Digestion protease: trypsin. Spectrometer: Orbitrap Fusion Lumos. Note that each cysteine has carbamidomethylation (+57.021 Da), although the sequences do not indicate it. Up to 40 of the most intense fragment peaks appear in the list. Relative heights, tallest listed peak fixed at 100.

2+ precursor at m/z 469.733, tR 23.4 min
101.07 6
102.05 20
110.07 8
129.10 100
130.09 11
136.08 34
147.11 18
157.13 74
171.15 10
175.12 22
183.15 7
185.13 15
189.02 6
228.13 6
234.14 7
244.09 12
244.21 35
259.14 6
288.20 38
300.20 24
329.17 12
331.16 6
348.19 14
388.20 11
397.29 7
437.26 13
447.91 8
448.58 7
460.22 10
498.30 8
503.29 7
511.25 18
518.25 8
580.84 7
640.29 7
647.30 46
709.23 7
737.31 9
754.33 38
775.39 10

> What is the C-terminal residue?
Lysine (K).

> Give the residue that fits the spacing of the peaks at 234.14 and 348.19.
They sit 114.05 apart, and that matches asparagine (N) (residue mass 114.04).

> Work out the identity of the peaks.
147.11 y(1) +K
234.14 y(2) +S
348.19 y(3) +N
511.25 y(4) +Y
640.29 y(5) +E
754.33 y(6) +N
185.13 b(2) +AL
129.10 y(1)-H2O
130.09 y(1)-NH3
331.16 y(3)-NH3
737.31 y(6)-NH3
157.13 a(2)
102.05 imm. E
136.08 imm. Y

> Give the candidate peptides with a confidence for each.
ALNEYNSK
Match probability: 99%

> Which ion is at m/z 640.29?
The peak at m/z 640.29 is the ion y(5), which here means the last 5 residues (EYNSK), charge 1+.